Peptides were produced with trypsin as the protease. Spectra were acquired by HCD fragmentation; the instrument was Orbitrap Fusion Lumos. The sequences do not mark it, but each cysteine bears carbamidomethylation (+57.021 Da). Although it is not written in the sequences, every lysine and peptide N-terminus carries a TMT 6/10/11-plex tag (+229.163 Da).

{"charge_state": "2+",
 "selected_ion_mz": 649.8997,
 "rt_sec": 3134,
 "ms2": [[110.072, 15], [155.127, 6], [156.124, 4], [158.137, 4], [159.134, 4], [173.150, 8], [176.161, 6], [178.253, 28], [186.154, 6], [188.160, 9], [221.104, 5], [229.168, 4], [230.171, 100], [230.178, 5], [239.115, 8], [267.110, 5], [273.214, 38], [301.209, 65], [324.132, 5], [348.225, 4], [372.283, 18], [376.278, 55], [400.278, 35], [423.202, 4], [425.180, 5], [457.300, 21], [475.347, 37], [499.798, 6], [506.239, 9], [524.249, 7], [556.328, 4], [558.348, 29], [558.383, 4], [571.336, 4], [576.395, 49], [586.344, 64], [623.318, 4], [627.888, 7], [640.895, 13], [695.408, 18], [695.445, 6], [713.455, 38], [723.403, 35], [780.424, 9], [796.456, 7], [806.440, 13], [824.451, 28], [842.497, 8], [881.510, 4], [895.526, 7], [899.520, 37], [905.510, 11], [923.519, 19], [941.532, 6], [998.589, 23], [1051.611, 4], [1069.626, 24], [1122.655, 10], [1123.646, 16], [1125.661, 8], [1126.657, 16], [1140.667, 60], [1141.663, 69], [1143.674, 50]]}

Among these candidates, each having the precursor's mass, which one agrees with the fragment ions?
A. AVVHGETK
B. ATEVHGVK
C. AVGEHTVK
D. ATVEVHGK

Select C (AVGEHTVK). b and y ions matched to peaks: 7 for A, 7 for B, 15 for C and 5 for D.

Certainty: firm, 99%
Identified fragments:
m/z 230.171: tag ion
m/z 301.209: b1
m/z 586.344: b4
m/z 376.278: y1
m/z 576.395: y3
m/z 273.214: a1
m/z 713.455: y4
m/z 475.347: y2
m/z 899.520: y6
m/z 400.278: b2
m/z 723.403: b5
m/z 558.348: a4
m/z 824.451: b6
m/z 998.589: y7
m/z 457.300: b3
m/z 923.519: b7
m/z 372.283: a2
m/z 695.408: a5
m/z 110.072: Imm-H
m/z 806.440: b6-H2O
m/z 640.895: prec-H2O++
m/z 905.510: b7-H2O
m/z 842.497: y5
m/z 239.115: int. HT
m/z 796.456: a6
m/z 895.526: a7
m/z 499.798: y7++
m/z 695.445: y4-H2O
m/z 267.110: int. EH
m/z 425.180: int. GEHT
m/z 221.104: int. HT-H2O
m/z 324.132: int. GEH
m/z 558.383: y3-H2O
m/z 348.225: y4-H2O++
m/z 423.202: int. VGEH
m/z 881.510: y6-H2O